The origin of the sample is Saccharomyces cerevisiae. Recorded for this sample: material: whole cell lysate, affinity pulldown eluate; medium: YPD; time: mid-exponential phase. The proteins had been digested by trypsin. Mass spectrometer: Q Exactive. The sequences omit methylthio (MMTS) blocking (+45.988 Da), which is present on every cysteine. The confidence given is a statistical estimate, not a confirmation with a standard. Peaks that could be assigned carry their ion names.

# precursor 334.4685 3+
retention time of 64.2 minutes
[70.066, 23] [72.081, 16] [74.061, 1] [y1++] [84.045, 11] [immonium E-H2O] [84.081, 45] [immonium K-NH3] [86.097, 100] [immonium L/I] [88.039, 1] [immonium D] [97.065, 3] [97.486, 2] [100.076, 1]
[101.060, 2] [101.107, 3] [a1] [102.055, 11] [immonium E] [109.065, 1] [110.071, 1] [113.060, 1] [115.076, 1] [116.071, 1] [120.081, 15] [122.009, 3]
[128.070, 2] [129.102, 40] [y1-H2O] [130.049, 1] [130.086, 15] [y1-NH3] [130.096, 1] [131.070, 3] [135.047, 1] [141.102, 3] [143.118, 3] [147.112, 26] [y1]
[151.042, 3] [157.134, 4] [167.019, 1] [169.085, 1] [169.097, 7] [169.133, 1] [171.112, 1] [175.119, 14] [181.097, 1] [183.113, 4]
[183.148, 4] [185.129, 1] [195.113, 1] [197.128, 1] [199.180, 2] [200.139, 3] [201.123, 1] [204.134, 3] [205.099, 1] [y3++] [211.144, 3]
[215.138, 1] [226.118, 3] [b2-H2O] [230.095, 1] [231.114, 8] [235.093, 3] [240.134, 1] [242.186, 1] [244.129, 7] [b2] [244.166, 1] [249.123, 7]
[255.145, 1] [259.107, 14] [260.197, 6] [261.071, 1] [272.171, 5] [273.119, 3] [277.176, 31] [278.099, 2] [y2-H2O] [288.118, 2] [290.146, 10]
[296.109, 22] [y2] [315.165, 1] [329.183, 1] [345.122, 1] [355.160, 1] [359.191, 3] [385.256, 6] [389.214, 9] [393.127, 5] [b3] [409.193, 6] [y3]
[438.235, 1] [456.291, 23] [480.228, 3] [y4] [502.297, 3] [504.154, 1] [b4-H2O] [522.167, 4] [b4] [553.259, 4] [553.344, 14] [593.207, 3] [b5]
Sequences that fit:
1) KDCEAICK (almost certain, 99%)
PTMs: only the fixed ones | Precursor error: -1.3 ppm | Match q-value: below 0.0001 | Precursor neutral mass: 1000.384 Da | Residues the ladder does not order: K1-D2